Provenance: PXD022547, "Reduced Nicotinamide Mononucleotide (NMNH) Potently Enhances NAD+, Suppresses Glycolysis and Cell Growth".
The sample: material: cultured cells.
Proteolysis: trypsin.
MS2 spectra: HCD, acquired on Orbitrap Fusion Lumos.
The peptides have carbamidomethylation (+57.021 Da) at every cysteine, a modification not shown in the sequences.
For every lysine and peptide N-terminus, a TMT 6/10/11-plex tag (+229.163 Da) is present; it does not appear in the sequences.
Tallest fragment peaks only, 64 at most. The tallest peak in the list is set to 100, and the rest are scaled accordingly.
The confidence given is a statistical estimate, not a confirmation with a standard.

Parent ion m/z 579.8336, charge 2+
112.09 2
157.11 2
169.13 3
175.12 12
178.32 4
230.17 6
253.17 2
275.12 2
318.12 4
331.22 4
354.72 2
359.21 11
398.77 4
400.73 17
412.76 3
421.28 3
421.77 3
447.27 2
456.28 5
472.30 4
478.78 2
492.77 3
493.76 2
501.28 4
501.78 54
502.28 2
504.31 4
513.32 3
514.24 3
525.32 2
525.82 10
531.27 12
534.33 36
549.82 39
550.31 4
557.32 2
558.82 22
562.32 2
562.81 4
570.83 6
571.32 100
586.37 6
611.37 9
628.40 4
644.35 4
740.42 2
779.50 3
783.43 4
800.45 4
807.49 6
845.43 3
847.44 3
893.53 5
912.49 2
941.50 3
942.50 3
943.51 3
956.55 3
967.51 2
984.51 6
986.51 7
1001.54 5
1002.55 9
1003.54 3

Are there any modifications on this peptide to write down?
Modifications to report: none.

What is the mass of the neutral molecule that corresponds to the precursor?
The expression (m/z − 1.00728) × 2 evaluates to 1157.653 Da.

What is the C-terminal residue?
Arginine [R].

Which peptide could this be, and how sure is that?
1. EIRPVCR [high]

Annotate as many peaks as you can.
175.12 (y1 +R) | 531.27 (y4 +PVC) | 800.45 (y6 +IR) | 400.73 (y6^2) | 359.21 (b1 +E) | 472.30 (b2 +I) | 628.40 (b3 +R) | 412.76 (b5^2 +PV) | 157.11 (y1-18) | 318.12 (y2-17) | 514.24 (y4-17) | 783.43 (y6-17) | 611.37 (b3-17) | 354.72 (b4-17^2) | 807.49 (b5-17) | 331.22 (a1) | 570.83 (parent-18^2) | 571.32 (parent-17^2) | 112.09 (imm R-17) | 230.17 (whole tag)

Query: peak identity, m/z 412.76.
The peak at m/z 412.76 is b5^2: the first 5 residues (EIRPV), charge 2+.

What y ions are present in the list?
y1, y4 and y6.

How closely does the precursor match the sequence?
With a calculated m/z of 579.8344, the error comes to -1.3 ppm.

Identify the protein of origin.
Spliceosome RNA helicase DDX39B (DDX39B, Q13838), residues 234 to 240.